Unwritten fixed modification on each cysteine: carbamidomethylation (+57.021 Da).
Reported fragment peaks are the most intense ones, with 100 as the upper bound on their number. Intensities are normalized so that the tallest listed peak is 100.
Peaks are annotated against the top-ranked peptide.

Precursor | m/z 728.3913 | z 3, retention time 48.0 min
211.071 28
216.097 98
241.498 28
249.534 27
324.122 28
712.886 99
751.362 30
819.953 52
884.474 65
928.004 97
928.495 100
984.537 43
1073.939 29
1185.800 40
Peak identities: 928.495 (y7) | 712.886 (y12(2+)) | 819.953 (y14(2+) +TL) | 884.474 (y15(2+) +E) | 984.537 (y17(2+) +LS) | 216.097 (b2 +TN)
Call: TNLSETLPTGQLSNIPWRR
Estimated probability: 90%
Next best: nothing close
Modifications: none; Mass error: +1.2 ppm; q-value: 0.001; From protein: MHD domain-containing protein (apm-3, Q20736); Protein positions: 151-169; Measured neutral mass: 2182.152 Da

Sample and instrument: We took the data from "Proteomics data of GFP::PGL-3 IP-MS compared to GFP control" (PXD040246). The material is from Caenorhabditis elegans. Digestion was done with trypsin. The peptide ions were fragmented by HCD; the mass spectrometer was Orbitrap Exploris 480.